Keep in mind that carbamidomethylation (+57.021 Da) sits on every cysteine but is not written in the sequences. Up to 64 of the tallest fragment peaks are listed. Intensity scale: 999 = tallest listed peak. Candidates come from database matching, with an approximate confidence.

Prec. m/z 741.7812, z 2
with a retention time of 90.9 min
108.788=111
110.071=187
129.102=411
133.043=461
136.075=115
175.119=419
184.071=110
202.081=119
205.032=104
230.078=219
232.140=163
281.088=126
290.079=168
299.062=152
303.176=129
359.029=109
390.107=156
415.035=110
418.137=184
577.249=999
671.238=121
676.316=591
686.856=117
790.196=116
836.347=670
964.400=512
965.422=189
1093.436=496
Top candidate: NDCEQCVCNAGR, secure, 99%
Mods: only the fixed ones
Formula: C53H87N21O23S3
Precursor mass error: +2.2 ppm
Intensity explained: 72%
Protein: Mucin-2 (Muc2, Q80Z19)
Protein positions: 366-377
Protein's organism: Mus musculus
Peptide ends: one end was not made by the enzyme
Assignments:
108.788=111 = ?
110.071=187 = ?
129.102=411 = ?
133.043=461 = immonium C(cam)
136.075=115 = ?
175.119=419 = y1+
184.071=110 = ?
202.081=119 = a2+
205.032=104 = ?
230.078=219 = b2+
232.140=163 = y2+
281.088=126 = ?
290.079=168 = int CE
299.062=152 = ?
303.176=129 = y3+
359.029=109 = ?
390.107=156 = b3+
415.035=110 = ?
418.137=184 = int CEQ
577.249=999 = y5+
671.238=121 = ?
676.316=591 = y6+
686.856=117 = ?
790.196=116 = ?
836.347=670 = y7+
964.400=512 = y8+
965.422=189 = ?
1093.436=496 = y9+

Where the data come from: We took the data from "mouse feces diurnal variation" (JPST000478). The sample derives from Mus musculus. Protease: trypsin. The measurements were made on Q Exactive.